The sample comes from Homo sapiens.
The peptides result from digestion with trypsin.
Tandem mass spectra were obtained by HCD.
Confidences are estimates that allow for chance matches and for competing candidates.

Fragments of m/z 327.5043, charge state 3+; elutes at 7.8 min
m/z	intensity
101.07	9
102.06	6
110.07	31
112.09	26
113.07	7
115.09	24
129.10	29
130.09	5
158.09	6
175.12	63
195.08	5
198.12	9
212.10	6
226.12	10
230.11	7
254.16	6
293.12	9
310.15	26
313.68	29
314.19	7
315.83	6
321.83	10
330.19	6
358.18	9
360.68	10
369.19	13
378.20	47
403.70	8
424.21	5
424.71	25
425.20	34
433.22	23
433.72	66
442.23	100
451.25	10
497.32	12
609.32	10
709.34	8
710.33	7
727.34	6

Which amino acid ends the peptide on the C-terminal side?
Arginine, i.e. R.

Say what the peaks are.
175.12 (y1), 313.68 (y5++), 378.20 (y6++), 442.23 (y7++), 226.12 (b2), 403.70 (b7++), 158.09 (y1-NH3), 314.19 (y2-NH3), 451.25 (y3-NH3), 609.32 (y5-NH3), 369.19 (y6-H2O++), 433.22 (y7-H2O++), 433.72 (y7-NH3++), 198.12 (a2), 321.83 (prec-NH3+++), 101.07 (imm Q), 102.06 (imm E), 110.07 (imm H), 112.09 (imm R-NH3)

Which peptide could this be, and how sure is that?
PQESAHRR
Probability: 95%
Also possible: -

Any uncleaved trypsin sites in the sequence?
n = 1; after R7.

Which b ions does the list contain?
b2 and b7.